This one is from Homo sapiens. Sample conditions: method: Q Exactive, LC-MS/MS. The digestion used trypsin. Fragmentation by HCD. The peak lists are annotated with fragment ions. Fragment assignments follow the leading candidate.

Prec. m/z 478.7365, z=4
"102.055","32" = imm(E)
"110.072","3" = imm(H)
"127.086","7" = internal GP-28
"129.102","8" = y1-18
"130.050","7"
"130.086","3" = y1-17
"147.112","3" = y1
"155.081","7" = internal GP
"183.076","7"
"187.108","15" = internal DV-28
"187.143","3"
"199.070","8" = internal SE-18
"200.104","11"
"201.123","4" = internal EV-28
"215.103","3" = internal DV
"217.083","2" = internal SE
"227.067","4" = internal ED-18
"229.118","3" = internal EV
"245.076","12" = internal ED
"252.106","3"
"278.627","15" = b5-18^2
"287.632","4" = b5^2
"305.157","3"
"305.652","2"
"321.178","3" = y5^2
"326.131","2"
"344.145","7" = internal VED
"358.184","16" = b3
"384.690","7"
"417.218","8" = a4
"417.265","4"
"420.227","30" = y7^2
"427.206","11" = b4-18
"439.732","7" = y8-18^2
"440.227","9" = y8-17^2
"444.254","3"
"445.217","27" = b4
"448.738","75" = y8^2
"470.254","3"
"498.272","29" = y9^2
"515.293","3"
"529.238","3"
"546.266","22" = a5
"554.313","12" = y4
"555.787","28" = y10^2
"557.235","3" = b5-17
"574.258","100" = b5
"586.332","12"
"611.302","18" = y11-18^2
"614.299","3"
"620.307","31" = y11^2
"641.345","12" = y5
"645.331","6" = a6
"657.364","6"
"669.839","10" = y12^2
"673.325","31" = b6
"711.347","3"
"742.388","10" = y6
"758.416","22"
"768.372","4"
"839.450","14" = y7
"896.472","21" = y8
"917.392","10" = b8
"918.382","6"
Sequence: RSNSEVEDVGPTSHNRK
Confidence: 99%
PTMs: none
Monoisotopic mass: 1910.9195 Da
Mass error: -1.3 ppm
Bonds covered: 12 of 16
Organism: Homo sapiens